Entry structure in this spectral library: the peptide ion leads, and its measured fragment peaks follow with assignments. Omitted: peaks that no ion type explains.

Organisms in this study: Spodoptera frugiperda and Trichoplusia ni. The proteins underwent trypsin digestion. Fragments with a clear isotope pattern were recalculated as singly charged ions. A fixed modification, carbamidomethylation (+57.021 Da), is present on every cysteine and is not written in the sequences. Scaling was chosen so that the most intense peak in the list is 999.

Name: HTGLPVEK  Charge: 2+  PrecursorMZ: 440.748
129.103  314 (y1-H2O) | 130.087  331 (y1-NH3) | 147.113  433 (y1) | 169.134  106 (int. PV-CO) | 197.129  105 (int. PV)
211.119  78 (a2) | 239.114  359 (b2) | 253.640  99 (b5^2) | 258.145  476 (y2-H2O) | 276.155  380 (y2)
296.135  80 (b3) | 326.171  228 (int. PVE) | 363.215  86 (y7-H2O^2) | 381.224  176 (a4) | 391.208  204 (b4-H2O)
409.220  999 (b4) | 454.268  32 (y4-H2O) | 472.277  737 (y4) | 488.265  53 (b5-H2O) | 506.274  29 (b5)
577.350  129 (a6) | 587.329  359 (b6-H2O) | 605.342  278 (b6) | 642.385  260 (y6) | 716.371  154 (b7-H2O)
725.415  30 (y7-H2O) | 743.431  532 (y7) | 880.493  449 (precursor)
How sure: 99%

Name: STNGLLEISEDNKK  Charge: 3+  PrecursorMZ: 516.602
161.092  266 (a2) | 171.077  68 (b2-H2O) | 172.072  142 (int. NG) | 189.087  216 (b2) | 215.139  46 (int. LE-CO)
243.133  95 (int. LE) | 275.209  36 (y2) | 284.197  34 (int. GLL) | 285.156  333 (int. NGL) | 389.251  98 (y3)
398.239  49 (int. NGLL) | 413.239  38 (int. GLLE) | 481.744  58 (y8^2) | 504.278  120 (y4) | 633.321  165 (y5)
702.346  36 (y6-H2O) | 703.330  37 (y6-NH3) | 720.353  999 (y6) | 816.408  35 (y7-NH3) | 833.438  629 (y7)
944.467  268 (y8-H2O) | 962.480  657 (y8) | 1075.565  812 (y9) | 1188.649  92 (y10) | 1245.669  258 (y11)
1342.691  165 (y12-NH3) | 1359.713  319 (y12) | 1443.748  45 (y13-NH3) | 1460.767  46 (y13)
How sure: 99%

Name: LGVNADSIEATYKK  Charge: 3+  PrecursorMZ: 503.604
129.102  526 (y1-H2O) | 143.118  90 (a2) | 147.113  96 (y1) | 157.097  117 (int. GV) | 158.093  149 (int. NA-CO)
171.113  188 (b2) | 186.088  206 (int. NA) | 214.119  103 (int. VN) | 271.140  202 (int. GVN) | 275.208  163 (y2)
292.165  146 (int. YK) | 301.114  109 (int. NAD) | 438.275  148 (y3) | 539.319  291 (y4) | 610.359  533 (y5)
611.803  87 (y11-NH3^2) | 657.323  133 (b7) | 721.388  213 (y6-H2O) | 739.399  999 (y6) | 852.487  278 (y7)
939.516  658 (y8) | 1036.534  133 (y9-H2O) | 1054.542  901 (y9) | 1125.580  649 (y10) | 1239.623  749 (y11)
1378.698  96 (y13-NH3) | 1395.713  542 (y13)
How sure: 99%

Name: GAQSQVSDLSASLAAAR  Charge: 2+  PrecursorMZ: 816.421
129.066  46 (b2) | 175.120  33 (y1) | 216.098  109 (int. QS) | 257.124  95 (b3) | 316.153  32 (int. SDL)
326.145  42 (b4-H2O) | 327.130  27 (b4-NH3) | 344.158  46 (b4) | 388.232  49 (y4) | 588.351  50 (y6)
746.417  244 (y8) | 859.493  261 (y9) | 974.521  189 (y10) | 1061.559  999 (y11) | 1160.623  657 (y12)
1288.683  109 (y13) | 1375.713  139 (y14)
How sure: 99%

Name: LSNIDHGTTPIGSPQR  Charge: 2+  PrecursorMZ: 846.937
175.119  29 (y1) | 253.094  28 (int. DH) | 297.155  21 (b3-H2O) | 315.167  102 (b3) | 383.207  72 (y3-NH3)
400.234  31 (y3) | 544.284  67 (y5) | 575.804  95 (y11^2) | 633.319  33 (y12^2) | 652.347  33 (a6)
680.336  68 (b6) | 737.371  55 (b7) | 754.421  349 (y7) | 820.395  22 (b8-H2O) | 837.933  78 (precursor-H2O^2)
838.428  122 (precursor-NH3^2) | 855.470  154 (y8) | 956.515  107 (y9) | 1013.541  570 (y10) | 1150.603  275 (y11)
1265.634  170 (y12) | 1692.870  999 (precursor)
How sure: 99%